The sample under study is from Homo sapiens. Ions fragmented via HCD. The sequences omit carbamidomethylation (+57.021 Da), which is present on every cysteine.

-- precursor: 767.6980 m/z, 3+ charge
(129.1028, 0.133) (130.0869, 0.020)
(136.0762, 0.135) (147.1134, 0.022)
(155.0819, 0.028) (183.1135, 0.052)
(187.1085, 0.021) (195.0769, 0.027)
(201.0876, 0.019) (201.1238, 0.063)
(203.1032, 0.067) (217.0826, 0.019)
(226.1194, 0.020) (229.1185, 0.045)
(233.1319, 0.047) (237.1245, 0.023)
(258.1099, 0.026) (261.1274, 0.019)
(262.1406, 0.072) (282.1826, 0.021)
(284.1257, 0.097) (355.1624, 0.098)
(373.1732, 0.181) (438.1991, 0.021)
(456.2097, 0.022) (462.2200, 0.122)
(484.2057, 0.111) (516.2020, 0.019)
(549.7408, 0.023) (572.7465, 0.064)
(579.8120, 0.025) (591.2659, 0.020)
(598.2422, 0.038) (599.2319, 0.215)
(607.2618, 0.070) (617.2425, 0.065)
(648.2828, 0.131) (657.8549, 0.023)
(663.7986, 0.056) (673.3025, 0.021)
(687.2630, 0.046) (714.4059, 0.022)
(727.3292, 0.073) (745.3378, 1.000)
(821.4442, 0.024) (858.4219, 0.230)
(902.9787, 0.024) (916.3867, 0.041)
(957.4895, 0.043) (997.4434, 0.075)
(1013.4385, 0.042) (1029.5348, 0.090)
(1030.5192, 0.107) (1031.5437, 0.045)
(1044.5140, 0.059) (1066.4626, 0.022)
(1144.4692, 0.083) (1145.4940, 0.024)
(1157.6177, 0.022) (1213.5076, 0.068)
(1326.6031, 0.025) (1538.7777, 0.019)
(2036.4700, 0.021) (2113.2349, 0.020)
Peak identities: 147.1134 (y1 +K); 262.1406 (y2 +D); 462.2200 (y4 +AE); 591.2659 (y5 +E); 648.2828 (y6 +G); 745.3378 (y7 +P); 373.1732 (y7++); 858.4219 (y8 +I); 957.4895 (y9 +V); 1044.5140 (y10 +S); 1157.6177 (y11 +L); 229.1185 (b2 +LD); 997.4434 (b9); 1144.4692 (b10 +M(+15.99)); 572.7465 (b10++); 129.1028 (y1-H2O); 130.0869 (y1-NH3); 727.3292 (y7-H2O); 663.7986 (b12-H2O++); 201.1238 (a2); 155.0819 (internal PG); 187.1085 (internal SV); 201.0876 (internal EA); 217.0826 (internal DT); 233.1319 (internal M(+15.99)L-CO); 258.1099 (internal GEA); 261.1274 (internal M(+15.99)L); 284.1257 (internal PGE); 355.1624 (internal PGEA); 484.2057 (internal PGEAE); 599.2319 (internal PGEAED)
First choice: LDTQGDHMVM(+15.99)LSVIPGEAEDK
Match probability: 60%
Could also be: LDTQGDHM(+15.99)VMLSVIPGEAEDK (40%)
Source protein: Thioredoxin domain-containing protein 15 (TXNDC15, Q96J42) | Residues: 84-104 | Organism: Homo sapiens | Precursor neutral mass: 2300.072 Da